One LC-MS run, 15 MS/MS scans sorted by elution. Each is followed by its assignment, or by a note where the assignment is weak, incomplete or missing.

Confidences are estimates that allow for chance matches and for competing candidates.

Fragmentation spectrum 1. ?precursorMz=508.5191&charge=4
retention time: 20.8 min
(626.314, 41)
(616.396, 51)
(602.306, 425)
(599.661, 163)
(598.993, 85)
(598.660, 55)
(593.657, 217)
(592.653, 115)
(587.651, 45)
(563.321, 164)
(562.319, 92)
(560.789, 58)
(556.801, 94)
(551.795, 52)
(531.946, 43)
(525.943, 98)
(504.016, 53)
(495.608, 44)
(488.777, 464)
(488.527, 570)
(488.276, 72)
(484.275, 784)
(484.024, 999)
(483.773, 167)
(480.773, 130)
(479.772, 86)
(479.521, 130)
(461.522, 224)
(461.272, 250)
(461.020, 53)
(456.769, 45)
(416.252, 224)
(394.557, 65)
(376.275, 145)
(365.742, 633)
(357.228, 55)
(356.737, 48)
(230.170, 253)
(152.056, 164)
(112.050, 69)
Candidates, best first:
1. (+229.16)-EK(+229.16)DEC(+57.02)T(+79.97)PTRK(+229.16) (prob. 98%)
Calculated mass: 2030.0476 Da
Matched intensity: 52%
Source protein: U2 snRNP-associated SURP motif-containing protein (U2SURP, O15042)
Position in protein: 914-923
Neutral mass: 2030.047 Da
Peak annotations: [(376.275, "y1"), (365.742, "y4++"), (416.252, "b3++"), (480.773, "b4++"), (560.789, "b5++"), (616.396, "y3-NH3"), (356.737, "y4-H2O++"), (357.228, "y4-NH3++"), (551.795, "y7-H3PO4++"), (602.306, "b6-H3PO4++"), (484.024, "precursor-H3PO4++++"), (504.016, "precursor-H2O++++"), (230.170, "cleaved tag"), (484.275, "precursor-H3PO4++++ iso1")]

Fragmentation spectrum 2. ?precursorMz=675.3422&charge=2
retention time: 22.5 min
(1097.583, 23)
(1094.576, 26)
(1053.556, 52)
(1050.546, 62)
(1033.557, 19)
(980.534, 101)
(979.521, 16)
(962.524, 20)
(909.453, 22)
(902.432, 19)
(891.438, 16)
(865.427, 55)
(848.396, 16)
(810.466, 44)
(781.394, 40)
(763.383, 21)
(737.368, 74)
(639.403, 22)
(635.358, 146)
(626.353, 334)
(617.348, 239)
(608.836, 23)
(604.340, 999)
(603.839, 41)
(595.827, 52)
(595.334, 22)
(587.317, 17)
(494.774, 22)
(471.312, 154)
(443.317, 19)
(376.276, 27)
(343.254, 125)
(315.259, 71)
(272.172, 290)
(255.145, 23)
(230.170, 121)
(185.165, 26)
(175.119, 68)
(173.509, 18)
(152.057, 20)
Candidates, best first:
1. (+229.16)-IQPAGNTS(+79.97)PR (prob. 95%)
Calculated mass: 1348.6703 Da
Matched intensity: 41%
Source protein: Casein kinase I isoform epsilon (CSNK1E, P49674)
Position in protein: 356-365
Neutral mass: 1348.670 Da
Peak annotations: [(175.119, "y1"), (272.172, "y2"), (343.254, "b1"), (471.312, "b2"), (639.403, "b4"), (810.466, "b6"), (255.145, "y2-NH3"), (781.394, "y8-H3PO4"), (909.453, "y9-H3PO4"), (980.534, "b8-H3PO4"), (315.259, "a1"), (443.317, "a2"), (626.353, "precursor-H3PO4++"), (230.170, "cleaved tag")]

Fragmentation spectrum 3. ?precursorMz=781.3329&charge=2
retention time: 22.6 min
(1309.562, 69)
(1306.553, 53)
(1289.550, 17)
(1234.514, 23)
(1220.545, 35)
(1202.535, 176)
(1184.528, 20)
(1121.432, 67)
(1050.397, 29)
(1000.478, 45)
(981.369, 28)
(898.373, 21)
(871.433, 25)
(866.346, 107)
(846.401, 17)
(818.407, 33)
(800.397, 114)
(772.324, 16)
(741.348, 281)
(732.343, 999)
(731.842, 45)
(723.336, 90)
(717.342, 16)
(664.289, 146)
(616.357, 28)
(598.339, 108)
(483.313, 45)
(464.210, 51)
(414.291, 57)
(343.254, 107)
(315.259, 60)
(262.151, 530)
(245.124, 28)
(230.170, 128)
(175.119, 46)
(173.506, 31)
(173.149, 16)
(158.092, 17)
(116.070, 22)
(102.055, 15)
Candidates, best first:
1. (+229.16)-LAS(+79.97)DSDAESDSR (prob. 99%)
Calculated mass: 1560.6508 Da
Matched intensity: 79%
Source protein: MAP kinase-activating death domain protein (MADD, Q8WXG6)
Position in protein: 816-827
Neutral mass: 1560.651 Da
Peak annotations: [(175.119, "y1"), (262.151, "y2"), (464.210, "y4"), (664.289, "y6"), (866.346, "y8"), (981.369, "y9"), (343.254, "b1"), (414.291, "b2"), (898.373, "b6"), (158.092, "y1-NH3"), (245.124, "y2-NH3"), (1050.397, "y10-H3PO4"), (1121.432, "y11-H3PO4"), (483.313, "b3-H3PO4"), (598.339, "b4-H3PO4"), (800.397, "b6-H3PO4"), (871.433, "b7-H3PO4"), (1000.478, "b8-H3PO4"), (1202.535, "b10-H3PO4"), (315.259, "a1"), (732.343, "precursor-H3PO4++"), (772.324, "precursor-H2O++"), (102.055, "immonium E"), (230.170, "cleaved tag")]

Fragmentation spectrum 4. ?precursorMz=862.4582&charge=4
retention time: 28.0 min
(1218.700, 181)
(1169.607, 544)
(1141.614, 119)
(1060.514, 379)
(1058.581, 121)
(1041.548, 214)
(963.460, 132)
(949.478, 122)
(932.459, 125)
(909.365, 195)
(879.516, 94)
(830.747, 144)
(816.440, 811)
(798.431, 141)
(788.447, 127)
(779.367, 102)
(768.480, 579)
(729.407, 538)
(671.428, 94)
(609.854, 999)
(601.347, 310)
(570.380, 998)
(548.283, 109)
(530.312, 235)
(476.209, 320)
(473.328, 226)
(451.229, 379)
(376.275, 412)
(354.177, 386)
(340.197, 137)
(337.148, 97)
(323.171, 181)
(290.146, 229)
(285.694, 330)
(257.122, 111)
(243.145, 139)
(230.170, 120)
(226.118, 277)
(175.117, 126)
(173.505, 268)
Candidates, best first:
1. (+229.16)-GSGVAQSPQQPPPQQQQQQPPQQPTPPK(+229.16) (prob. 90%)
Calculated mass: 3445.8108 Da
Matched intensity: 76%
Source protein: Phosphofurin acidic cluster sorting protein 1 (PACS1, Q6VY07)
Position in protein: 22-49
Neutral mass: 3445.804 Da
Peak annotations: [(376.275, "y1"), (473.328, "y2"), (570.380, "y3"), (285.694, "y3++"), (671.428, "y4"), (768.480, "y5"), (1218.700, "y9"), (609.854, "y9++"), (530.312, "b4"), (601.347, "b5"), (729.407, "b6"), (816.440, "b7"), (1041.548, "b9"), (1169.607, "b10"), (879.516, "y6-NH3"), (798.431, "b7-H2O"), (788.447, "a7"), (1141.614, "a10"), (226.118, "int(PQ)"), (257.122, "int(QQ)"), (323.171, "int(QPP)"), (354.177, "int(PQQ)"), (451.229, "int(PQQP)"), (548.283, "int(PQQPP)"), (230.170, "cleaved tag")]

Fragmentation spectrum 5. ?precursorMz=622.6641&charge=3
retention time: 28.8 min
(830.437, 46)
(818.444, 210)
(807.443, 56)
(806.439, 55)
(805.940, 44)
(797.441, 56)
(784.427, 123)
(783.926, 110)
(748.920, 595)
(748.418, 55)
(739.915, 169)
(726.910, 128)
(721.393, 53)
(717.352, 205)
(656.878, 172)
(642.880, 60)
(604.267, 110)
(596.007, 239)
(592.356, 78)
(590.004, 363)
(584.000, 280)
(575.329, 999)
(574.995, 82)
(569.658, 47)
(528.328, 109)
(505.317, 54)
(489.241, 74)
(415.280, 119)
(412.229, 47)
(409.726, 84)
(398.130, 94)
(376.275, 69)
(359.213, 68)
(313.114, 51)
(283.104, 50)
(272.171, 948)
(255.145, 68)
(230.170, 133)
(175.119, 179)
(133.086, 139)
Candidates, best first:
1. (+229.16)-ELK(+229.16)PEQETT(+79.97)PR (prob. 95%)
Calculated mass: 1864.9701 Da
Matched intensity: 44%
Source protein: Band 4.1-like protein 1 (EPB41L1, Q9H4G0)
Position in protein: 481-491
Neutral mass: 1864.970 Da
Peak annotations: [(175.119, "y1"), (272.171, "y2"), (359.213, "b1"), (415.280, "b3++"), (528.328, "b5++"), (592.356, "b6++"), (656.878, "b7++"), (255.145, "y2-NH3"), (748.920, "b9-H3PO4++"), (797.441, "b10-H3PO4++"), (590.004, "precursor-H3PO4+++"), (230.170, "cleaved tag")]

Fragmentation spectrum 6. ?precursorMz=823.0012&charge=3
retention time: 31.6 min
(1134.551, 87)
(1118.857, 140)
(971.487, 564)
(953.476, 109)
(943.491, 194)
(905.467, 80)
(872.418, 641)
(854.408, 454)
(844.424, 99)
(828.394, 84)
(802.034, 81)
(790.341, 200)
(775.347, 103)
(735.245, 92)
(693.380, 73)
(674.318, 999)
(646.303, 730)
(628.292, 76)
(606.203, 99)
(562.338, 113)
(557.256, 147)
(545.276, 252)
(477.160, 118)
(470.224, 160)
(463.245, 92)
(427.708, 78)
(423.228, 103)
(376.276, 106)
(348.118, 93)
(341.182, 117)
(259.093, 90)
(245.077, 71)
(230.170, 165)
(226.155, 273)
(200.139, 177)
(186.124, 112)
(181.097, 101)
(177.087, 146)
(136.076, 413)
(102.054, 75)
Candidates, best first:
1. (+229.16)-RIAC(+57.02)DEEFSDS(+79.97)EDEGEGGR (prob. 30%)
2. (+229.16)-RIAC(+57.02)DEEFS(+79.97)DSEDEGEGGR (prob. 25%)
3. (+229.16)-C(+57.02)AHC(+57.02)HSSC(+57.02)RTC(+57.02)EGRHS(+79.97)R (prob. 5%)
Neutral mass: 2465.982 Da
Peak annotations for the leading candidate: [(423.228, "b5++"), (790.341, "precursor-H3PO4+++"), (102.054, "immonium E"), (230.170, "cleaved tag")]

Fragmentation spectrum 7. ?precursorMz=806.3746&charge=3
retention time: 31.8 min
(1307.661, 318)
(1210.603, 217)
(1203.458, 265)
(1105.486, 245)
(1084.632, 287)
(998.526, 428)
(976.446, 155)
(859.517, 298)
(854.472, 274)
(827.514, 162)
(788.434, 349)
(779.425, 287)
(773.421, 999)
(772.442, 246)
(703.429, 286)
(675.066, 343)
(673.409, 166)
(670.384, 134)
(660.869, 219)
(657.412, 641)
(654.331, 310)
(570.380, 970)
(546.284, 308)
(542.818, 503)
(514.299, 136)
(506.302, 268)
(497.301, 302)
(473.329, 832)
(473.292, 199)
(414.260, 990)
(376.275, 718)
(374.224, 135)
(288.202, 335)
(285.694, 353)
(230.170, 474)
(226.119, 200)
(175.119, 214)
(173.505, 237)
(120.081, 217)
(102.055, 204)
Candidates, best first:
1. (+229.16)-SASS(+79.97)DTSEELNSQDSPPK(+229.16) (prob. 40%)
2. (+229.16)-SAS(+79.97)SDTSEELNSQDSPPK(+229.16) (prob. 25%)
3. (+229.16)-SASSDT(+79.97)SEELNSQDSPPK(+229.16) (prob. 10%)
4. (+229.16)-S(+79.97)ASSDTSEELNSQDSPPK(+229.16) (prob. 5%)
These differ only in where the modification sits.
Source protein: Na(+)/H(+) exchange regulatory cofactor NHE-RF1 (NHERF1, O14745)
Position in protein: 288-305
Neutral mass: 2416.102 Da
Peak annotations for the leading candidate: [(376.275, "y1"), (473.329, "y2"), (570.380, "y3"), (285.694, "y3++"), (657.412, "y4"), (772.442, "y5"), (1203.458, "b9"), (976.446, "b8-H3PO4"), (1105.486, "b9-H3PO4"), (102.055, "immonium E"), (230.170, "cleaved tag")]

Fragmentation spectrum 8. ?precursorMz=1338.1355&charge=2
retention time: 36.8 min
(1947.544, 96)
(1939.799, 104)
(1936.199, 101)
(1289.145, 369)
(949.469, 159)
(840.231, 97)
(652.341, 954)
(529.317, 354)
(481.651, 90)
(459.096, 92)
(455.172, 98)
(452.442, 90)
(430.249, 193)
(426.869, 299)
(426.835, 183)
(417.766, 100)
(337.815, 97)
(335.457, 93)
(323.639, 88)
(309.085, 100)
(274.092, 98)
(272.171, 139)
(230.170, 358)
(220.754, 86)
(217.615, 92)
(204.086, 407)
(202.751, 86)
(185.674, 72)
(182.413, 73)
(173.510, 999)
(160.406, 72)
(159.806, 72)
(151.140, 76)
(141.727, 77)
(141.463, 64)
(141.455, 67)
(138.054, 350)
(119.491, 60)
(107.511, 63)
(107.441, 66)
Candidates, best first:
1. (+229.16)-AEVPGATGGDS(+79.97)PHLQPAEPPGEPR (prob. 35%)
2. (+229.16)-AEVPGAT(+79.97)GGDSPHLQPAEPPGEPR (prob. 25%)
These differ only in where the modification sits.
Neutral mass: 2674.256 Da
Peak annotations for the leading candidate: [(272.171, "y2"), (652.341, "y6"), (949.469, "y9"), (430.249, "b2"), (529.317, "b3"), (1289.145, "precursor-H3PO4++"), (230.170, "cleaved tag")]

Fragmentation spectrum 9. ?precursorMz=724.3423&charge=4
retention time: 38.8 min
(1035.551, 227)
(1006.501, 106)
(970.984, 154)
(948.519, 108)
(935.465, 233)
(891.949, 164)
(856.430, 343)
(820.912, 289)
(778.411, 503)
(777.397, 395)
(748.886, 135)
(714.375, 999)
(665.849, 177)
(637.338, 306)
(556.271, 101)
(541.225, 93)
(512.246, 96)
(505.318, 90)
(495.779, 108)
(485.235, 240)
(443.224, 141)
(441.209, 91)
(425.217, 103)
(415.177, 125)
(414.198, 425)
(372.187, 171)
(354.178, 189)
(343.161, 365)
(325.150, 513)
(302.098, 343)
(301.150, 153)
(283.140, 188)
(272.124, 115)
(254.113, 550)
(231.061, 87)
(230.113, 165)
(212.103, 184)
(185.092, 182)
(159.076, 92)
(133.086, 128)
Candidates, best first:
1. (+42.01)-AASAAAASAAAASAASGS(+79.97)PGPGEGSAGGEK(+229.16)R (prob. 99%)
Calculated mass: 2893.3406 Da
Matched intensity: 67%
Source protein: Transcription intermediary factor 1-beta (TRIM28, Q13263)
Position in protein: 2-32
Neutral mass: 2893.340 Da
Peak annotations: [(495.779, "y8++"), (637.338, "y11++"), (665.849, "y12++"), (714.375, "y13++"), (185.092, "b2"), (272.124, "b3"), (343.161, "b4"), (414.198, "b5"), (485.235, "b6"), (556.271, "b7"), (748.886, "y14-H3PO4++"), (777.397, "y15-H3PO4++"), (820.912, "y16-H3PO4++"), (891.949, "y18-H3PO4++"), (935.465, "y19-H3PO4++"), (970.984, "y20-H3PO4++"), (1006.501, "y21-H3PO4++"), (254.113, "b3-H2O"), (325.150, "b4-H2O"), (159.076, "int(AS)"), (212.103, "int(GPG)"), (230.113, "int(ASA)"), (301.150, "int(ASAA)")]

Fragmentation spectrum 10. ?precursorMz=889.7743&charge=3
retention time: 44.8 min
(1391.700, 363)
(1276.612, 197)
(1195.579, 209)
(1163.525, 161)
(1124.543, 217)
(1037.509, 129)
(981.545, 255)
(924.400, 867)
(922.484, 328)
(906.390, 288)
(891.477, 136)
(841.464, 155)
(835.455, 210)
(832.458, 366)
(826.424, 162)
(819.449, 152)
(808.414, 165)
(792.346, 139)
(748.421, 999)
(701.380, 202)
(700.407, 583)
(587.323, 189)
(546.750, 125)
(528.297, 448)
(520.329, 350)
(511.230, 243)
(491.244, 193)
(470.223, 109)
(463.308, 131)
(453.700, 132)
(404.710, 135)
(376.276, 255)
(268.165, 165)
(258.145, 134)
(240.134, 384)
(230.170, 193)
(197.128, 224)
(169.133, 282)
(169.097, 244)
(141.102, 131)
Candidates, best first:
1. (+229.16)-AASS(+79.97)PSNPAALPVASDSSPMGSK(+229.16) (prob. 80%)
2. (+229.16)-AAS(+79.97)SPSNPAALPVASDSSPMGSK(+229.16) (prob. 15%)
These differ only in where the modification sits.
Source protein: Retinoic acid-induced protein 1 (RAI1, Q7Z5J4)
Position in protein: 1105-1127
Neutral mass: 2666.301 Da
Peak annotations for the leading candidate: [(376.276, "y1"), (463.308, "y2"), (520.329, "y3"), (748.421, "y5"), (835.455, "y6"), (922.484, "y7"), (1037.509, "y8"), (1124.543, "y9"), (1195.579, "y10"), (1391.700, "y12"), (924.400, "b7"), (1163.525, "b10"), (1276.612, "b11"), (528.297, "b4-H3PO4"), (792.346, "b6-H2O"), (826.424, "b7-H3PO4"), (906.390, "b7-H2O"), (141.102, "int(PA-CO)"), (169.097, "int(PA)"), (169.133, "int(PV-CO)"), (197.128, "int(PV)"), (240.134, "int(PAA)"), (258.145, "int(VAS)"), (268.165, "int(PVA)"), (470.223, "int(PVASD)"), (230.170, "cleaved tag")]

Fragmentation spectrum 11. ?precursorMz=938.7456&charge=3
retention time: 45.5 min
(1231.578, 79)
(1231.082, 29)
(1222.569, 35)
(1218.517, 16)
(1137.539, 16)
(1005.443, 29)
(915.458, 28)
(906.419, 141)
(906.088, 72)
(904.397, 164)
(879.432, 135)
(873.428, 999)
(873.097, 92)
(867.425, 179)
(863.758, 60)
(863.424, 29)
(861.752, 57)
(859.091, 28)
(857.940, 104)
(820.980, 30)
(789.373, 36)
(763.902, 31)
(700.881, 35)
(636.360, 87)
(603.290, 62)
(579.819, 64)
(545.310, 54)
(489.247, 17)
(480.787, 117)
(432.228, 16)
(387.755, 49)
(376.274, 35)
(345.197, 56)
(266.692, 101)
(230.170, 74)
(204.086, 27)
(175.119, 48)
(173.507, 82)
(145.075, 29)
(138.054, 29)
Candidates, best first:
1. (+229.16)-DSGNWDTSGS(+79.97)ELS(+79.97)EGELEK(+229.16)R (prob. 50%)
2. (+229.16)-DSGNWDTS(+79.97)GSELS(+79.97)EGELEK(+229.16)R (prob. 45%)
These differ only in where the modification sits.
Source protein: Pre-mRNA-processing factor 40 homolog A (PRPF40A, O75400)
Position in protein: 926-945
Neutral mass: 2813.215 Da
Peak annotations for the leading candidate: [(175.119, "y1"), (266.692, "y2++"), (387.755, "y4++"), (480.787, "y6++"), (545.310, "y7++"), (345.197, "b1"), (432.228, "b2"), (489.247, "b3"), (603.290, "b4"), (789.373, "b5"), (904.397, "b6"), (1005.443, "b7"), (579.819, "y8-H3PO4++"), (636.360, "y9-H3PO4++"), (700.881, "y10-H3PO4++"), (1218.517, "b10-H3PO4"), (906.088, "precursor-H3PO4+++"), (230.170, "cleaved tag"), (906.419, "precursor-H3PO4+++ iso1")]

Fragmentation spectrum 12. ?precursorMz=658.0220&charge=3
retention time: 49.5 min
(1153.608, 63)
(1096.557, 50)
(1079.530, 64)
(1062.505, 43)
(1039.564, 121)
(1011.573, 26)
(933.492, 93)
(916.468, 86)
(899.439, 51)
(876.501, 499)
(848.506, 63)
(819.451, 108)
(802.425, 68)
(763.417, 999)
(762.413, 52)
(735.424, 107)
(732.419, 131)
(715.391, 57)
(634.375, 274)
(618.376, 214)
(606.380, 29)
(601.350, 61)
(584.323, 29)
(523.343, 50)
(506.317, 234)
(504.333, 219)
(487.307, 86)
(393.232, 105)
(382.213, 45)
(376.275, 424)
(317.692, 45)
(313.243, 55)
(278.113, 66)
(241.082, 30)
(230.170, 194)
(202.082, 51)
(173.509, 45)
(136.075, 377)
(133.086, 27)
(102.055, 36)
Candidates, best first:
1. (+229.16)-YLQEIYNSNNQK(+229.16) (prob. 99%)
Calculated mass: 1971.0467 Da
Matched intensity: 91%
Source protein: Fibrinogen gamma chain (FGG, P02679)
Position in protein: 135-146
Neutral mass: 1971.044 Da
Peak annotations: [(376.275, "y1"), (504.333, "y2"), (618.376, "y3"), (732.419, "y4"), (819.451, "y5"), (933.492, "y6"), (1096.557, "y7"), (393.232, "b1"), (506.317, "b2"), (634.375, "b3"), (763.417, "b4"), (876.501, "b5"), (1039.564, "b6"), (1153.608, "b7"), (487.307, "y2-NH3"), (601.350, "y3-NH3"), (715.391, "y4-NH3"), (802.425, "y5-NH3"), (916.468, "y6-NH3"), (1079.530, "y7-NH3"), (606.380, "a3"), (735.424, "a4"), (848.506, "a5"), (1011.573, "a6"), (202.082, "int(NS)"), (278.113, "int(YN)"), (102.055, "immonium E"), (136.075, "immonium Y"), (230.170, "cleaved tag")]

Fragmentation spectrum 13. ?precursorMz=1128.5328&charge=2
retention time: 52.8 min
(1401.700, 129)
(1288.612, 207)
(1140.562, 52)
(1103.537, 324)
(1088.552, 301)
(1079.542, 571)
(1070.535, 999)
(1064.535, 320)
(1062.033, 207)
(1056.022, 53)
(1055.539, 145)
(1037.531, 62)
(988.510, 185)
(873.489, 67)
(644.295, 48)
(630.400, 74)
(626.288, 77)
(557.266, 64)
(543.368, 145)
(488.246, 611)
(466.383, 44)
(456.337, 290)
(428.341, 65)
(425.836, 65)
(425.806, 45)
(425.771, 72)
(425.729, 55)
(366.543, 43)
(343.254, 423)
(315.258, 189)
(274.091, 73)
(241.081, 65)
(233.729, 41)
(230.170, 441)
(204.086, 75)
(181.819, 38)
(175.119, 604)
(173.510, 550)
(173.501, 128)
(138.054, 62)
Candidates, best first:
1. (+229.16)-LLSSNEDDANILSS(+79.97)PTDR (prob. 95%)
Calculated mass: 2255.0521 Da
Matched intensity: 57%
Source protein: Mediator of RNA polymerase II transcription subunit 24 (MED24, O75448)
Position in protein: 860-877
Neutral mass: 2255.051 Da
Peak annotations: [(175.119, "y1"), (488.246, "y4"), (343.254, "b1"), (456.337, "b2"), (543.368, "b3"), (630.400, "b4"), (873.489, "b6"), (988.510, "b7"), (1103.537, "b8"), (1288.612, "b10"), (1401.700, "b11"), (557.266, "y5-H3PO4"), (644.295, "y6-H3PO4"), (1055.539, "y10-H3PO4"), (315.258, "a1"), (428.341, "a2"), (1079.542, "precursor-H3PO4++"), (230.170, "cleaved tag")]

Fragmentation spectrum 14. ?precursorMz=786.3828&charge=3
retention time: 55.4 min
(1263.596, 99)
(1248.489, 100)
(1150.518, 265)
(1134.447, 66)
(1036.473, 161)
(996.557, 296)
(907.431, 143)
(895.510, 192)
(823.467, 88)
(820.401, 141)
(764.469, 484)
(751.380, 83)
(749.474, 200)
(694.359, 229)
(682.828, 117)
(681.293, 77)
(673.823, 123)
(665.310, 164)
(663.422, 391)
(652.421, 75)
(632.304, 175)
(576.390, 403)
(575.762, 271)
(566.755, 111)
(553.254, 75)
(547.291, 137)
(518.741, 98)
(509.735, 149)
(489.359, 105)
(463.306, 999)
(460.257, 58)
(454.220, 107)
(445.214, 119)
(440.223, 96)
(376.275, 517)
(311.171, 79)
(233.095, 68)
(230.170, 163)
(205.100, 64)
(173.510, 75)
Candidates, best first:
1. (+229.16)-ETSFGS(+79.97)SENITMTSLSK(+229.16) (prob. 75%)
2. (+229.16)-ETSFGSS(+79.97)ENITMTSLSK(+229.16) (prob. 25%)
These differ only in where the modification sits.
Source protein: Synergin gamma (SYNRG, Q9UMZ2)
Position in protein: 930-946
Neutral mass: 2356.127 Da
Peak annotations for the leading candidate: [(376.275, "y1"), (463.306, "y2"), (576.390, "y3"), (663.422, "y4"), (764.469, "y5"), (895.510, "y6"), (996.557, "y7"), (460.257, "b2"), (547.291, "b3"), (694.359, "b4"), (751.380, "b5"), (1134.447, "b8"), (1248.489, "b9"), (820.401, "b6-H3PO4"), (907.431, "b7-H3PO4"), (1036.473, "b8-H3PO4"), (1150.518, "b9-H3PO4"), (1263.596, "b10-H3PO4"), (205.100, "int(TM-CO)"), (233.095, "int(TM)"), (230.170, "cleaved tag")]

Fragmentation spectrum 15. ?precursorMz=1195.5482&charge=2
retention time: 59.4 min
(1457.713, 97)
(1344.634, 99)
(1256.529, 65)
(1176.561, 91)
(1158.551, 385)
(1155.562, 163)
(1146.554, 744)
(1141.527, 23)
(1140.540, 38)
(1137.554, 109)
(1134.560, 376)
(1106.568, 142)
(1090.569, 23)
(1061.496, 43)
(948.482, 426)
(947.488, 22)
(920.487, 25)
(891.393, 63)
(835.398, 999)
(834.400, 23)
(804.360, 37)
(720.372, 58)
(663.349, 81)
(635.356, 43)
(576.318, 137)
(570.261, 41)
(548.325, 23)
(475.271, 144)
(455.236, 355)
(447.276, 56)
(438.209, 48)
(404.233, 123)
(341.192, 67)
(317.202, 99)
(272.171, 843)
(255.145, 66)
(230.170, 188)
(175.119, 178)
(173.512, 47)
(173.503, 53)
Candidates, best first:
1. (+229.16)-SSATSGDIWPGLSAYDNS(+79.97)PR (prob. 99%)
Calculated mass: 2389.0790 Da
Matched intensity: 90%
Source protein: Bcl-2-associated transcription factor 1 (BCLAF1, Q9NYF8)
Position in protein: 205-224
Neutral mass: 2389.082 Da
Peak annotations: [(175.119, "y1"), (272.171, "y2"), (1256.529, "y11"), (317.202, "b1"), (404.233, "b2"), (475.271, "b3"), (576.318, "b4"), (663.349, "b5"), (720.372, "b6"), (835.398, "b7"), (948.482, "b8"), (1134.560, "b9"), (255.145, "y2-NH3"), (341.192, "y3-H3PO4"), (455.236, "y4-H3PO4"), (570.261, "y5-H3PO4"), (804.360, "y7-H3PO4"), (891.393, "y8-H3PO4"), (1061.496, "y10-H3PO4"), (1158.551, "y11-H3PO4"), (1344.634, "y12-H3PO4"), (1457.713, "y13-H3PO4"), (447.276, "a3"), (548.325, "a4"), (635.356, "a5"), (920.487, "a8"), (1106.568, "a9"), (1146.554, "precursor-H3PO4++"), (230.170, "cleaved tag")]

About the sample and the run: The specimen is from Homo sapiens. SDS lysis of frozen tumour tissue, pooling per subgroup, trypsin digestion, TMT 4-plex labelling, basic pH RP fractionation into 12 fractions, TiO2 phosphopeptide enrichment; nanoLC-MS/MS on Orbitrap Fusion/Velos, HCD, data-dependent. The sample: material: pituitary tumour tissue; clinical group: non-functioning pituitary tumour; extract: TiO2 phosphopeptide enrichment; tmt channels: non-invasive/non-recurrent (126), invasive (127, 129), recurrent (130); fraction: bRPLC fraction 2. Proteolysis: trypsin. Fragmentation was carried out by HCD.